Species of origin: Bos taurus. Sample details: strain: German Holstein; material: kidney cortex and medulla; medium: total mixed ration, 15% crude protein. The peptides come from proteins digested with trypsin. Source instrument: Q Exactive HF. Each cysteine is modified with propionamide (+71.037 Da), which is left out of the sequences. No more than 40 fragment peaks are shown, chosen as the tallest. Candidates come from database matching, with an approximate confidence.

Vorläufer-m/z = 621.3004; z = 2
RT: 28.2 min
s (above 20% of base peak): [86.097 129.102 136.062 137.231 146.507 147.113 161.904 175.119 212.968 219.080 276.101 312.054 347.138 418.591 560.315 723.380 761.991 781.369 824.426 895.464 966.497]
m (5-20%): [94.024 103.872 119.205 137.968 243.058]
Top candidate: GAM[Oxidation]AATYSALNR
P(correct): 0.99
Alternatives: none in contention
Elemental formula: C51H84N16O18S; Mass error: -0.6 ppm; Intensity explained: 57%; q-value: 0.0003; From protein: Ribosomal protein S6 kinase (RPS6KA3, A0A3Q1LHD8); Residues: 715-726; Residues whose order the peaks leave open: G1-M3, S8-N11
Interpreted peaks: 824.426 (y7); 895.464 (y8); 276.101 (b3); 560.315 (y5); 966.497 (y9); 86.097 (imm L/I); 723.380 (y6); 347.138 (b4); 175.119 (y1); 219.080 (int(AM[Oxidation]))